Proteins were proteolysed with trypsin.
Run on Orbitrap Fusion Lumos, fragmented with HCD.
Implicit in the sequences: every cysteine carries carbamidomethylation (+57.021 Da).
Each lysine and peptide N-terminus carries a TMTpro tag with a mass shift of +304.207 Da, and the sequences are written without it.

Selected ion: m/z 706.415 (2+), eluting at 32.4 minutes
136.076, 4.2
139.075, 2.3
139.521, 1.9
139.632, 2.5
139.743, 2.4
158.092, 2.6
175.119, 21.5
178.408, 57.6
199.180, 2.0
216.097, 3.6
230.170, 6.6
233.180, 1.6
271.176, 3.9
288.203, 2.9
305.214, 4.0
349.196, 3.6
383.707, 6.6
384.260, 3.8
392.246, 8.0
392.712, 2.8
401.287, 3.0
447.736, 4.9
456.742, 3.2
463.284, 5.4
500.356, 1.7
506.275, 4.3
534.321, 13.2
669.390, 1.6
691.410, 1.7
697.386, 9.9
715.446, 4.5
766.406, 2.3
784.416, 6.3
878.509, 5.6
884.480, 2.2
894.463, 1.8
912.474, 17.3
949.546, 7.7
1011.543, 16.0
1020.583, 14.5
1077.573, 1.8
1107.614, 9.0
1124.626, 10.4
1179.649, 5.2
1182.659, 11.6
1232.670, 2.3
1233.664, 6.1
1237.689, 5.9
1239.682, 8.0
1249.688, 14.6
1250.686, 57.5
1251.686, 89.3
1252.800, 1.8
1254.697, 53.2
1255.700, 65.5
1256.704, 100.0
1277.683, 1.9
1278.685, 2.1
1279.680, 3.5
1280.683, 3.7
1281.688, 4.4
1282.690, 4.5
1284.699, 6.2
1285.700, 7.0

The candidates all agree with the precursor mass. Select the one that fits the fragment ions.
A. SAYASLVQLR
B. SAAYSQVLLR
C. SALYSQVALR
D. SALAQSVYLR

Select B (SAAYSQVLLR).

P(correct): 99%
What each peak is:
| m/z | ion |
|---|---|
| 175.119 | y1 |
| 288.203 | y2 |
| 401.287 | y3 |
| 500.356 | y4 |
| 715.446 | y6 |
| 878.509 | y7 |
| 949.546 | y8 |
| 1020.583 | y9 |
| 392.246 | b1 |
| 463.284 | b2 |
| 534.321 | b3 |
| 697.386 | b4 |
| 784.416 | b5 |
| 912.474 | b6 |
| 1011.543 | b7 |
| 1124.626 | b8 |
| 158.092 | y1-NH3 |
| 271.176 | y2-NH3 |
| 384.260 | y3-NH3 |
| 766.406 | b5-H2O |
| 894.463 | b6-H2O |
| 669.390 | a4 |
| 884.480 | a6 |
| 136.076 | imm Y |
| 305.214 | cleaved tag |